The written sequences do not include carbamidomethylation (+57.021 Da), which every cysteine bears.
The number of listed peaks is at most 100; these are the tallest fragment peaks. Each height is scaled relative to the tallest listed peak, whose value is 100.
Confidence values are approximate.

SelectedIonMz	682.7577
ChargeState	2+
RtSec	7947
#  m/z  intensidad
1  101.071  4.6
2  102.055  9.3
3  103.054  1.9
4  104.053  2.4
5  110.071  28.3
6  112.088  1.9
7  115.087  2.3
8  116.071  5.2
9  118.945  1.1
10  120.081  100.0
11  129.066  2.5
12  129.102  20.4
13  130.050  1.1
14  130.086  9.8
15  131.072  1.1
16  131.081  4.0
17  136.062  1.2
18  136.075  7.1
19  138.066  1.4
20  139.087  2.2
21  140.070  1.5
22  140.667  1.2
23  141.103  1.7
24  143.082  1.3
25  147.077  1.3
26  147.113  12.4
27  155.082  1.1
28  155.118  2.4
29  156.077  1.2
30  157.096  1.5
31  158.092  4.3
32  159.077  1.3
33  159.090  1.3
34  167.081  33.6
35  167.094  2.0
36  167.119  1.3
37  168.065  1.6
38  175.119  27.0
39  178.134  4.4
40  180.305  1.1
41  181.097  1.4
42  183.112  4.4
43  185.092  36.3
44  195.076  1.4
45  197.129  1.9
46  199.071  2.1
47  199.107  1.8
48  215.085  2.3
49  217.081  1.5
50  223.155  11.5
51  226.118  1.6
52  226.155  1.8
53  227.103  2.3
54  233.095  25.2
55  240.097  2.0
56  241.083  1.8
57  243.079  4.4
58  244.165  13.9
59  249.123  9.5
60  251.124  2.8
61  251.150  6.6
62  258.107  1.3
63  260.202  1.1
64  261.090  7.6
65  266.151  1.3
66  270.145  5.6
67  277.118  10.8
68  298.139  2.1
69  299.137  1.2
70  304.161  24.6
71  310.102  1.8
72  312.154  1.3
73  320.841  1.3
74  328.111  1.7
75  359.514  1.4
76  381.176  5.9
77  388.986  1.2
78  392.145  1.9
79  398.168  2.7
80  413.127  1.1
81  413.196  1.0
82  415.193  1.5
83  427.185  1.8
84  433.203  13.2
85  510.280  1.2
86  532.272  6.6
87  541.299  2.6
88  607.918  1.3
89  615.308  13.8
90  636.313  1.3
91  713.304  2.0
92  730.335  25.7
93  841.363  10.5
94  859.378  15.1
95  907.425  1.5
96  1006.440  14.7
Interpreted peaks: 175.12 y1 +R | 304.16 y2 +E | 433.20 y3 +E | 532.27 y4 +V | 261.09 b2 +EM | 158.09 y1-NH3 | 415.19 y3-H2O | 615.31 y5-H3PO4 | 730.34 y6-H3PO4 | 859.38 y7-H3PO4 | 1006.44 y8-H3PO4 | 243.08 b2-H2O | 102.06 a1 | 233.10 a2 | 249.12 int. FE-CO | 277.12 int. FE | 392.15 int. FED | 104.05 immonium M | 112.09 immonium R-NH3 | 120.08 immonium F
Putative peptide: EMFEDT(ph)VEER
Chance of being right: 99%
PTMs: phosphorylation on T6
Mass error: +0.4 ppm
Matched intensity: 50%
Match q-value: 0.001
Protein match: Histone-binding protein RBBP7 (RBBP7, Q16576)
Taxon: Homo sapiens
Measured neutral mass: 1363.501 Da

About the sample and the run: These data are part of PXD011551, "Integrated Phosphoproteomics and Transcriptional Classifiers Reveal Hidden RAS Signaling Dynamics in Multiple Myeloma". Organism of origin: Homo sapiens. Conditions of this sample: health: multiple myeloma; strain: MM.1S; extract: phosphopeptide enrichment (Fe3+-IMAC). Cleavage enzyme: trypsin. Acquisition details: instrument Q Exactive Plus, fragmentation HCD.